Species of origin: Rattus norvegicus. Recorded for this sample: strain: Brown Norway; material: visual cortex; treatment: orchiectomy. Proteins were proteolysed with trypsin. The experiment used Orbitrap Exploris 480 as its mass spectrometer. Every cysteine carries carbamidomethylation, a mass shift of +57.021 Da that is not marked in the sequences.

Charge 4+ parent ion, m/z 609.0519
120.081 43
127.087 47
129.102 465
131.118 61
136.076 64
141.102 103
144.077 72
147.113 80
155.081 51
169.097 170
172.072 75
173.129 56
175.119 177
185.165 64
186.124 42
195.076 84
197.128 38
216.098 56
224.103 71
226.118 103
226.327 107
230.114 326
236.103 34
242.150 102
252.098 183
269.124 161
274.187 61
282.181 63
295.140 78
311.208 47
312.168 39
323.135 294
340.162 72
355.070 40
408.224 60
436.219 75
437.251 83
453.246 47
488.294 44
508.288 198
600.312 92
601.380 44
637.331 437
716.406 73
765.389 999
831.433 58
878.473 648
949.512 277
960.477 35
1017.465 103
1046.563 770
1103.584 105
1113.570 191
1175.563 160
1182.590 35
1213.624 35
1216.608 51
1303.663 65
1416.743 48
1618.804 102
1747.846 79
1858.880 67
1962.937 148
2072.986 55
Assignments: 147.113 y1 +K, 488.294 y4 +NRA, 601.380 y5 +L, 716.406 y6 +D, 831.433 y7 +D, 960.477 y8 +E, 1175.563 y10 +SQ, 1303.663 y11 +K, 1416.743 y12 +L, 1618.804 y14 +SD, 1747.846 y15 +E, 1962.937 y17 +SQ, 230.114 b2 +TQ, 129.102 y1-H2O, 1858.880 y16-NH3, 2072.986 y18-H2O, 453.246 b4-H2O
Peptide candidates: {"TQIQSQESDLKSQEDDLNRAK": "99%"}
Modified residues: none
Bond coverage: 13 of 20
Source protein: Epidermal growth factor receptor substrate 15-like 1 (Eps15l1, A0A8I6A726)
Protein positions: 482-502
Protein's organism: Rattus norvegicus
Likely also present: NGPALQEAYVR (2+, m/z 609.32): 172.072 b2, 175.119 y1, 269.124 b3, 274.187 y2, 340.162 b4, 437.251 y3, 508.288 y4, 637.331 y5, 765.389 y6, 878.473 y7, 949.512 y8, 1046.563 y9, 1103.584 y10